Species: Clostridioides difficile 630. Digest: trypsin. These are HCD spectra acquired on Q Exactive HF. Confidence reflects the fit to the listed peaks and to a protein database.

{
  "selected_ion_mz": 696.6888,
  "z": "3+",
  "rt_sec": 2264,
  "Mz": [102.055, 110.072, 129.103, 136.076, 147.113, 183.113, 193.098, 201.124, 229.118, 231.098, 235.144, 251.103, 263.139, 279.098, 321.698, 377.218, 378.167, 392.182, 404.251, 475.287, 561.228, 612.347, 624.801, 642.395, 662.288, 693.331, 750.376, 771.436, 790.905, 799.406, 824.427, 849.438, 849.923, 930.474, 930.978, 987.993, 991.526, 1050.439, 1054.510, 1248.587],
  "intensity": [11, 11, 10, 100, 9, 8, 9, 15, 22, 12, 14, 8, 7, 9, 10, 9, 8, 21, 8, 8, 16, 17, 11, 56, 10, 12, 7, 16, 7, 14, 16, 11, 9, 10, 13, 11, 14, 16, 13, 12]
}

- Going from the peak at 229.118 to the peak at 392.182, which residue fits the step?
  Spacing 163.064 -> tyrosine (Y), residue mass 163.063.

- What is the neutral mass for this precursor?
  2087.045 Da; that is (m/z − 1.00728) times 3.

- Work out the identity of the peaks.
  147.11 y1 +K
404.25 y4 +GSL
475.29 y5 +A
612.35 y6 +H
824.43 y8 +PD
1054.51 y10 +TE
1248.59 y11 +H(cam)
624.80 y11++
693.33 y12++ +H
799.41 y14++ +VI
930.47 y16++ +YV
987.99 y17++ +D
229.12 b2 +ID
392.18 b3 +Y
129.10 y1-H2O
201.12 a2
231.10 TE internal
235.14 YV-CO internal
251.10 DY-CO internal
263.14 YV internal
279.10 DY internal
378.17 DYV internal
102.06 imm E
110.07 imm H
136.08 imm Y
930.98 y16++ 13C

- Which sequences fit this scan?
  {"IDYVVIHH(cam)TEPDHAGSLK": "85%"}

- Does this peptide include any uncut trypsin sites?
  None were missed.